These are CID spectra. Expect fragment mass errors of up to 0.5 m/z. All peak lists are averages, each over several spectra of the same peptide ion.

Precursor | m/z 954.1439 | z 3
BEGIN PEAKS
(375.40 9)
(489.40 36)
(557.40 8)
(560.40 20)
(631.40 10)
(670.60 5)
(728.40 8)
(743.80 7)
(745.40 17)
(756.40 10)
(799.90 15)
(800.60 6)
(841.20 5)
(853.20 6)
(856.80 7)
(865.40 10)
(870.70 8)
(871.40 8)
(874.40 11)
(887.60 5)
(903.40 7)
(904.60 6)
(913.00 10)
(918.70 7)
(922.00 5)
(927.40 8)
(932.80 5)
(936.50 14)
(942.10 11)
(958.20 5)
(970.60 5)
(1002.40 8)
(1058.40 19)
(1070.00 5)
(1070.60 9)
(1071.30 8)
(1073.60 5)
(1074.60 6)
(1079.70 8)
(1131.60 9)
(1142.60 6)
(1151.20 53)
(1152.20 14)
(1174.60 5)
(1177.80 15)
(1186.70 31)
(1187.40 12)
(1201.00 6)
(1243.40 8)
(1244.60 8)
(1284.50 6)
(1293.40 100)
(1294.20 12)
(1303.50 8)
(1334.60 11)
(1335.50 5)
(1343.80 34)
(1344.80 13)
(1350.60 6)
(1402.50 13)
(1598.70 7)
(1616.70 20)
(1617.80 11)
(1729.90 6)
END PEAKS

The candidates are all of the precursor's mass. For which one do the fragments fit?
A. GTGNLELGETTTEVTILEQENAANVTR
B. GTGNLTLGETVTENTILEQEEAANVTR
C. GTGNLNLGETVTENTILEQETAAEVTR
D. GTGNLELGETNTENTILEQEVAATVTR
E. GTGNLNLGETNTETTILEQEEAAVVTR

Option: A; peptide: GTGNLELGETTTEVTILEQENAANVTR. b and y ions matched: 16 for A, 6 for B, 7 for C, 5 for D and 14 for E.

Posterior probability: 99%
Interpreted peaks: 1293.40: b25++ | 1151.20: b22++ | 489.40: y4 | 1343.80: b26++ | 1186.70: b23++ | 1616.70: b16 | 560.40: y5 | 1058.40: b20++ | 745.40: y7 | 1177.80: b23-H2O++ | 799.90: b16-H2O++ | 1402.50: y26++ or b14 | 1617.80: b16 M+1 | 874.40: y8 | 1334.60: b26-H2O++ | 631.40: y6 | 865.40: b17++ | 1131.60: y10 | 375.40: y3 | 1079.70: y20-H2O++ | 1244.60: y11 | 1303.50: b13 | 871.40: b9 | 728.40: y7-NH3 | 1002.40: y9 | 1598.70: b16-H2O | 1729.90: b17 | 1174.60: b12 | 1073.60: b11